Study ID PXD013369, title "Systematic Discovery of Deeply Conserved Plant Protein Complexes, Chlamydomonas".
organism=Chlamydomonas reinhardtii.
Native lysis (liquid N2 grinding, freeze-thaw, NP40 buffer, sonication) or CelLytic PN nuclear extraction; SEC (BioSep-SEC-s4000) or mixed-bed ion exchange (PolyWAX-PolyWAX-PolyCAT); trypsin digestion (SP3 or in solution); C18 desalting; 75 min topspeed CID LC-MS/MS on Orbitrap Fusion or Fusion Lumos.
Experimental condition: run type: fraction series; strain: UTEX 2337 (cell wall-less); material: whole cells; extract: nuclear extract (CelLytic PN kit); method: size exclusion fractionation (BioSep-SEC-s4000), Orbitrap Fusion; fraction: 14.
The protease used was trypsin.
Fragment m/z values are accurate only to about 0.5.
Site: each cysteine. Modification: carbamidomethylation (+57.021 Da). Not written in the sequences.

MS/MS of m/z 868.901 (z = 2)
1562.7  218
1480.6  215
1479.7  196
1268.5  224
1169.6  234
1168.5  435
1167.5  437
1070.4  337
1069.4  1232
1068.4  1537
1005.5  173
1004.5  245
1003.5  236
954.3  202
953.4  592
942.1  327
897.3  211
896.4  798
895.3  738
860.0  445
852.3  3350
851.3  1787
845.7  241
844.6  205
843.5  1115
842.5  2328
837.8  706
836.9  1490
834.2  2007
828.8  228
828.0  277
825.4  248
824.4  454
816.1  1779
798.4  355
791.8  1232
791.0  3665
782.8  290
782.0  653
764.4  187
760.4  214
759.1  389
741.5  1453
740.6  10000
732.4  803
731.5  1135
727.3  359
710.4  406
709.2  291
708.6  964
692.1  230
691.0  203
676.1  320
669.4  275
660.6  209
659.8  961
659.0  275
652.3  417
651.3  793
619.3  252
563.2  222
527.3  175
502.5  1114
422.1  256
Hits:
- GVTPNTVDENM[Oxidation]M[Oxidation]QLR | very strong
Explained intensity: 45%
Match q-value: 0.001
Taxon: Chlamydomonas reinhardtii
Residues the ladder does not order: G1-V2, P4-N5, M12-R15
Peak identities: 740.6 [y12++]; 791.0 [y13++]; 1068.4 [y8+]; 1069.4 [y8+ M+1]; 731.5 [y12-H2O++]; 896.4 [b9-NH3+]; 651.3 [b7-H2O+]; 895.3 [b9-H2O+]; 953.4 [y7+]; 824.4 [y6+]; 860.0 [precursor-H2O++]; 1167.5 [y9+]; 710.4 [y5+]; 669.4 [b7+]; 825.4 [y6+ M+1]; 1268.5 [y10+]; 563.2 [y4+]; 1480.6 [y12+ M+1]; 897.3 [b9-NH3+ M+1]; 954.3 [y7+ M+1]; 1479.7 [y12+]